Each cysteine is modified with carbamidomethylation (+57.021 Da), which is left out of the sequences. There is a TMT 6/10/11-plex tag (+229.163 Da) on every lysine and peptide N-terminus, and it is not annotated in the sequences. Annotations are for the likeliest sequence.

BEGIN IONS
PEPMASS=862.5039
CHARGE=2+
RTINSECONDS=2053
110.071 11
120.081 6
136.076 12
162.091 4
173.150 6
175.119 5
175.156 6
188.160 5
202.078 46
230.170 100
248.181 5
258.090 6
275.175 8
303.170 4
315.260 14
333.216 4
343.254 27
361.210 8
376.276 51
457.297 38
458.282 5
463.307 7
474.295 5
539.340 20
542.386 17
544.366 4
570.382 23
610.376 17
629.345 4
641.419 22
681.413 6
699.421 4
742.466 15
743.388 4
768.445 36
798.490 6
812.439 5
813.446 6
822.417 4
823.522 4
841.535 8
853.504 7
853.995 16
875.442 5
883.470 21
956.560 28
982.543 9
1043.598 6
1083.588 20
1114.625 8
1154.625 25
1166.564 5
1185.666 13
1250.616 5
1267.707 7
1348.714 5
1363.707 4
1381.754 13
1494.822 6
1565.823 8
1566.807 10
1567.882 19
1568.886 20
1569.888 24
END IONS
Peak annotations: {"376.276": "y(1) +K", "539.340": "y(2) +Y", "610.376": "y(3) +A", "681.413": "y(4) +A", "768.445": "y(5) +S", "883.470": "y(6) +D", "982.543": "y(7) +V", "1083.588": "y(8) +T", "1154.625": "y(9) +A", "1267.707": "y(10) +I", "1381.754": "y(11) +N", "343.254": "b(1) +L", "457.297": "b(2) +N", "570.382": "b(3) +I", "641.419": "b(4) +A", "742.466": "b(5) +T", "841.535": "b(6) +V", "956.560": "b(7) +D", "1043.598": "b(8) +S", "1114.625": "b(9) +A", "1185.666": "b(10) +A", "823.522": "b(6)-H2O", "315.260": "a(1)", "542.386": "a(3)", "853.504": "parent-H2O^2", "853.995": "parent-NH3^2", "136.076": "imm Y", "230.170": "tag ion"}
Ranked matches:
1) LNIATVDSAAYK - 0.99
Formula: C72[13C]8H132N16[15N]2O23 | Theoretical neutral mass: 1722.9922 Da | Error: +0.6 ppm | Explained intensity: 67% | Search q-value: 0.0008 | Observed mass: 1722.993 Da

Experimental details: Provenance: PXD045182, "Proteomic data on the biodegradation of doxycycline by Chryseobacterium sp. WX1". The sample derives from Chryseobacterium sp. P567. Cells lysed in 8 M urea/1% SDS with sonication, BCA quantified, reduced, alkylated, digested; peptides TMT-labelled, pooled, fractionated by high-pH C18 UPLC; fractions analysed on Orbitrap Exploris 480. The sample: strain: WX1; material: cells; time: 24 h; medium: doxycycline degradation medium. The protein sample was treated with trypsin for digestion. MS/MS on Orbitrap Exploris 480, fragmentation by HCD.